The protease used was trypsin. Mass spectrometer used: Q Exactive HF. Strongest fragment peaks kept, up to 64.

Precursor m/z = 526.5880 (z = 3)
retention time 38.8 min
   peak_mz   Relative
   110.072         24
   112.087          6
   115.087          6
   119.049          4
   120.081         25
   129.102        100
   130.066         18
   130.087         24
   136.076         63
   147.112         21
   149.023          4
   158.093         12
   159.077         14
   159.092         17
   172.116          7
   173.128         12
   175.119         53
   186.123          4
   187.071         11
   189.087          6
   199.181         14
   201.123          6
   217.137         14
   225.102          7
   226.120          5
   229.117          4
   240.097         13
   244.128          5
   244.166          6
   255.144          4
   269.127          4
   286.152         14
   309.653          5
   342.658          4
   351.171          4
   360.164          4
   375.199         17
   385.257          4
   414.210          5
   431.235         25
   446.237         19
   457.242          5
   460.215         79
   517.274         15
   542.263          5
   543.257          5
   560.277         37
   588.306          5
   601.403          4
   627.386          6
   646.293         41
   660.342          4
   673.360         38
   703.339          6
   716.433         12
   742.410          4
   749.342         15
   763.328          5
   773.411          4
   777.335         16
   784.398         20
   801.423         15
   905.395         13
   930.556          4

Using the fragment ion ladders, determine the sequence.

The precursor ion (m/z 526.5880, charge 3+) has a neutral mass of 1576.742 Da.

y series, C-terminal residue first, counted from water plus a proton (19.018):
y1 175.119: +156.101 = R
y3 431.235: +256.116 = a gap consistent with Q + Q
y4 560.277: +129.042 = E
y5 673.360: +113.083 = L/I
y6 801.423: +128.063 = Q
Between the last y ion and the whole peptide (MH+): 776.33 = a gap, left open

Reading from the N-terminal end, the b series starts at a proton (1.007):
b ion 460.215: +459.208 = a gap, left open
b ion 646.293: +186.078 = W
b ion 777.335: +131.042 = M
b ion 905.395: +128.060 = Q

Putting the steps together: [459.208]WMQLE[256.116]R. This is not a full sequence. L stands for leucine or isoleucine, which have the same mass.

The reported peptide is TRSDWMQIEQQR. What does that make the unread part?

459.208 Da is TRSD, whose residues add up to 459.208.
256.116 Da is QQ, whose residues add up to 256.117.
Peptide mass: 1576.742 Da (calculated).

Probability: 0.99
Peak annotations:
  460.215 b4
  175.119 y1
  646.293 b5
  673.360 y5
  560.277 y4
  431.235 y3
  784.398 y6-NH3
  159.092 immonium W
  777.335 b6
  801.423 y6
  749.342 a6
  286.152 y2-NH3
  905.395 b7
  158.093 y1-NH3
  112.087 immonium R-NH3
  542.263 y4-H2O
  414.210 y3-NH3
  543.257 y4-NH3